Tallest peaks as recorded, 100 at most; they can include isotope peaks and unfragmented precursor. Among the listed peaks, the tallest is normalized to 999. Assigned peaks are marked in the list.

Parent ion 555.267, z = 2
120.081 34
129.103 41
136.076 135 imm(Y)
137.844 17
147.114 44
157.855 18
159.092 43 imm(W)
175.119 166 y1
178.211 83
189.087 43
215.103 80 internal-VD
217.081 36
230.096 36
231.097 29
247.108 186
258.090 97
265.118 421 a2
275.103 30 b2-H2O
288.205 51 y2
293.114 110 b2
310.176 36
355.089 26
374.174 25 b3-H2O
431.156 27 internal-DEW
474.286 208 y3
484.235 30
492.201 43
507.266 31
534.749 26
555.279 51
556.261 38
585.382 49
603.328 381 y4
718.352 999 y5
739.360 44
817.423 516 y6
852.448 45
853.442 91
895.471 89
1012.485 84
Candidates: {"EYVDEWLR": "confident, 99%"}
Explained intensity: 70%; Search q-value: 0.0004

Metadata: Organisms in this study: Spodoptera frugiperda and Trichoplusia ni. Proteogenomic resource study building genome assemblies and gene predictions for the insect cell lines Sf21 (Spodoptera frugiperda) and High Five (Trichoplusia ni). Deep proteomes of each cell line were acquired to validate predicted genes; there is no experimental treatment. The peptides result from digestion with trypsin. Fragments with a clear isotope pattern were recalculated as singly charged ions.